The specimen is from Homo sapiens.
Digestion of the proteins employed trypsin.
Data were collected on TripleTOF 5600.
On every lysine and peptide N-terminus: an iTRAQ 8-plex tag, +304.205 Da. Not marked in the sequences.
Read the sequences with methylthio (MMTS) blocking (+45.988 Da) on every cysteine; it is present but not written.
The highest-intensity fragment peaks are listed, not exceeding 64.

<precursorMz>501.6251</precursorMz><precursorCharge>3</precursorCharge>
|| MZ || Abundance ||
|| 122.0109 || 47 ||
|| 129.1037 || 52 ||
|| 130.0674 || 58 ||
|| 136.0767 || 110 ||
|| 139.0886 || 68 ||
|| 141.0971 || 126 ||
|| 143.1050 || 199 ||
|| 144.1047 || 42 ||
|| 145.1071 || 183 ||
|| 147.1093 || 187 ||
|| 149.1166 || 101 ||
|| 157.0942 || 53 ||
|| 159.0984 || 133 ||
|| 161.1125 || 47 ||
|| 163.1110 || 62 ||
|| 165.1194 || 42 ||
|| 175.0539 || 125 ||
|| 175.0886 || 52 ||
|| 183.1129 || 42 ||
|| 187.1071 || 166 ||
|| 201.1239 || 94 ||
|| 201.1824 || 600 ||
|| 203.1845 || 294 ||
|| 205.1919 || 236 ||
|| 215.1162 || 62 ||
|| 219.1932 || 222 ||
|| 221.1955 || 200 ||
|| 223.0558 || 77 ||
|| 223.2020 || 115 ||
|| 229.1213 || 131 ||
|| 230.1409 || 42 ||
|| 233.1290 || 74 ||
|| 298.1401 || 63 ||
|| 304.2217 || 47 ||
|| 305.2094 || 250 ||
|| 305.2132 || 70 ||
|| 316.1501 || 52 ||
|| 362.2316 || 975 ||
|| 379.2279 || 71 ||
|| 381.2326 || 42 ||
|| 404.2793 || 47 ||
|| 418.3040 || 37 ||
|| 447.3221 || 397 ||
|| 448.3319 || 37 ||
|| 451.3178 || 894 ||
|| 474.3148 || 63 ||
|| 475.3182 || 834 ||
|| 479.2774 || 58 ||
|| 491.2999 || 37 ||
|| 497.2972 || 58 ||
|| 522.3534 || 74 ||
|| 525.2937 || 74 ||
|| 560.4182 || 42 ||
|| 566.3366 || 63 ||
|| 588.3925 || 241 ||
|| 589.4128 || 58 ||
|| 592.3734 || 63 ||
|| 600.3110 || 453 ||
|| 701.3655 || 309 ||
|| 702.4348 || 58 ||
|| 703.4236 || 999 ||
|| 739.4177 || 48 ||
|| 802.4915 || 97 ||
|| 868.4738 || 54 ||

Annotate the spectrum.
451.3178 y1; 600.3110 y2; 701.3655 y3; 362.2316 b1; 475.3182 b2; 588.3925 b3; 703.4236 b4; 802.4915 b5; 447.3221 a2; 183.1129 internal VT-H2O; 201.1239 internal VT; 298.1401 internal DVT-H2O; 316.1501 internal DVT; 305.2094 tag ion

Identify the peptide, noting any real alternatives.
1. GLLDVTCK 99%

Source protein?
S-phase kinase-associated protein 1 (SKP1, P63208), residues 114 to 121.

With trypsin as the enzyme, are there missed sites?
No site was missed.

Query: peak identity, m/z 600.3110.
Ion y2 is the peak at m/z 600.3110: the last 2 residues (CK), charge 1+.

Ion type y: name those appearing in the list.
y1, y2 and y3.